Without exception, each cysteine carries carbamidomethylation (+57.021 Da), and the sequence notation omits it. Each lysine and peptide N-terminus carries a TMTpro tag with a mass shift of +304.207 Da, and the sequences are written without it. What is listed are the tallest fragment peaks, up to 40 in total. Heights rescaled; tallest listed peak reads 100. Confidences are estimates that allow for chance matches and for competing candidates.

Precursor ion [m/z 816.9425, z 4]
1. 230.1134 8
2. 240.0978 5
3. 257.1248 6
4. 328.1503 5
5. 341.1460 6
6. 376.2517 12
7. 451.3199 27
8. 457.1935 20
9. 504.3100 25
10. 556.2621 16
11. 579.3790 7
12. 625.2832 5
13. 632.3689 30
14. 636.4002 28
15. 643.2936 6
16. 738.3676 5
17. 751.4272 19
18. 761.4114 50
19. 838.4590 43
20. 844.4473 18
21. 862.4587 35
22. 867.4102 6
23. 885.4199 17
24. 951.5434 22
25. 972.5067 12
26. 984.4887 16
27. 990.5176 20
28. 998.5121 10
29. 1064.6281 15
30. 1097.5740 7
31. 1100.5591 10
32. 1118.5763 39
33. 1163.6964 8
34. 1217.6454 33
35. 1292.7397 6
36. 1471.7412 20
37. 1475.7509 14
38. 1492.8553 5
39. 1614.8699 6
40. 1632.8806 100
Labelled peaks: y1 at 451.3199, y2 at 579.3790, y3 at 636.4002, y4 at 751.4272, y5 at 838.4590, y6 at 951.5434, y7 at 1064.6281, y8 at 1163.6964, y9 at 1292.7397, y11 at 1492.8553, b1 at 376.2517, b2 at 504.3100, b3 at 632.3689, b4 at 761.4114, b5 at 862.4587, b6 at 990.5176, b7 at 1118.5763, b8 at 1217.6454, b5-H2O at 844.4473, b6-H2O at 972.5067, b7-H2O at 1100.5591, precursor(2+) at 1632.8806, int. TQ at 230.1134, int. QQ at 257.1248, int. PTE at 328.1503, int. PTEE at 457.1935, int. PTEEV at 556.2621, int. PTEEVS at 643.2936
Rank 1: AQQETQQVPTEEVSLEVLLSDGQK
Estimated confidence: firm, 99%
Modifications: only the fixed ones; Intensity explained: 84%; Bond coverage: 18 of 23; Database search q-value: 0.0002; Taxon: Rattus norvegicus; Measured neutral mass: 3263.741 Da; Stretches of unproven order: P9-V13, S14-L15

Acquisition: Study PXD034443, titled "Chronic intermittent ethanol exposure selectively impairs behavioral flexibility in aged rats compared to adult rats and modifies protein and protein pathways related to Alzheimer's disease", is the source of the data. The origin of the sample is Rattus norvegicus. Conditions of this sample: material: hippocampus; time: aged (70 weeks old at start); tmt mix: ethanol gavage and water gavage rats; fraction: 16. Protein cleavage by trypsin. The data come from Q Exactive HF.